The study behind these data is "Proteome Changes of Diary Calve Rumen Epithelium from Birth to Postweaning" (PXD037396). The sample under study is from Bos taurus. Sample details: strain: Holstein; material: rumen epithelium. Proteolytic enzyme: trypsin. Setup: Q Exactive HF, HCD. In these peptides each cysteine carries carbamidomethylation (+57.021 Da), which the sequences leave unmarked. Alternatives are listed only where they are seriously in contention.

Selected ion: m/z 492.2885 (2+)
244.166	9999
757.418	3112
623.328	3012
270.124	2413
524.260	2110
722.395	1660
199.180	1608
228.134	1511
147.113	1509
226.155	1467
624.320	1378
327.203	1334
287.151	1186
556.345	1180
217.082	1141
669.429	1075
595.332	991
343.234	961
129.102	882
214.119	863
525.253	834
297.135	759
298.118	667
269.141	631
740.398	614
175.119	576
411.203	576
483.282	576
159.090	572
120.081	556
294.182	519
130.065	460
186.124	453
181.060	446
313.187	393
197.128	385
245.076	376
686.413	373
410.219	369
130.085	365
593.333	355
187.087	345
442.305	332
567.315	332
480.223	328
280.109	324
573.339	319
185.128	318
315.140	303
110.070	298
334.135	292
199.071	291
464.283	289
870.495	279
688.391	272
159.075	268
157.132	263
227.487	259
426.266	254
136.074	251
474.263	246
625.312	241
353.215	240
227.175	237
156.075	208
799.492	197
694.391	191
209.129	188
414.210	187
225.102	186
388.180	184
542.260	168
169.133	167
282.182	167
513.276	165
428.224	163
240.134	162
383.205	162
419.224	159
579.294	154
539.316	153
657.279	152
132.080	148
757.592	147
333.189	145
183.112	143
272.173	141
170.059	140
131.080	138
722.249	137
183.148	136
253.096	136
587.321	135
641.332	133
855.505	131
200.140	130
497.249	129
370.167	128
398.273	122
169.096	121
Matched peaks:
ion	m/z
y1-H2O	129.10
y1-NH3	130.09
y1	147.11
immonium W	159.09
int. VP-CO	169.13
int. NV-CO	186.12
int. VP	197.13
int. LN-CO	200.14
int. NV	214.12
y2-H2O	226.16
int. LN	228.13
y2	244.17
a2	287.15
b2-H2O	297.14
b2-NH3	298.12
int. NVV	313.19
b2	315.14
int. LNV	327.20
y3	343.23
b3-H2O	410.22
b3-NH3	411.20
int. WLN	414.21
b3	428.22
y4	442.31
precursor-H2O²⁺	483.28
b4-H2O	524.26
b4-NH3	525.25
y5-NH3	539.32
y5	556.35
b5-H2O	623.33
b5-NH3	624.32
b5	641.33
y6	669.43
b6-H2O	722.40
b6	740.40
y7	855.51
Ranked matches: {"QWLNVVPK": "99%"}
Formula: C47H74N12O11
Calculated monoisotopic mass: 982.5600 Da
Precursor error: +2.5 ppm
Explained intensity: 62%
Cleavages seen: 7 of 7
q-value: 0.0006
Species: Bos taurus
Precursor neutral mass: 982.562 Da
Cleavage: one end was not made by the enzyme